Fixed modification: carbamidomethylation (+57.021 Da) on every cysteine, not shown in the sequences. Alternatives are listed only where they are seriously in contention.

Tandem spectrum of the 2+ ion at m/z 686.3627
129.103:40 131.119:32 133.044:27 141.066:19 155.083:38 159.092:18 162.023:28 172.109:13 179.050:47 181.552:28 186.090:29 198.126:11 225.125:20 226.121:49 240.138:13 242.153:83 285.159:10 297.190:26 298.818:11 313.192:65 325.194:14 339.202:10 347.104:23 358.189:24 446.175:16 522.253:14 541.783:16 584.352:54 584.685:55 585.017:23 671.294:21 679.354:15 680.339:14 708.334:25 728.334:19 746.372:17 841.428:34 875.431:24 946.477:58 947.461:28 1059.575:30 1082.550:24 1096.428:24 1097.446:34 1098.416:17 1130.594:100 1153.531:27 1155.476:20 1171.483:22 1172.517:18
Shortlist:
1) IQAIAENRADAVT (0.99)
Modified residues: none; Elemental formula: C57H98N18O21; Bonds covered: 6 of 12; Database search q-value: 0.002; Protein's organism: Homo sapiens; Stretches of unproven order: I1-Q2, N7-D10, A11-T13
Peak annotations: b2-NH3+ = 225.125 | b2+ = 242.153 | b3+ = 313.192 | b10++ = 541.783 | y7+ = 746.372 | y8+ = 875.431 | y9+ = 946.477 | y10+ = 1059.575 | b10+ = 1082.550 | y11+ = 1130.594

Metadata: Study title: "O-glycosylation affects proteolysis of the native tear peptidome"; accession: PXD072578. Sample species: Homo sapiens. Sample conditions: material: tear fluid; extract: endogenous peptides (10 kDa filtrate). Enzyme: none (no digestion step). Tandem mass spectra were obtained on Orbitrap Eclipse by means of HCD fragmentation.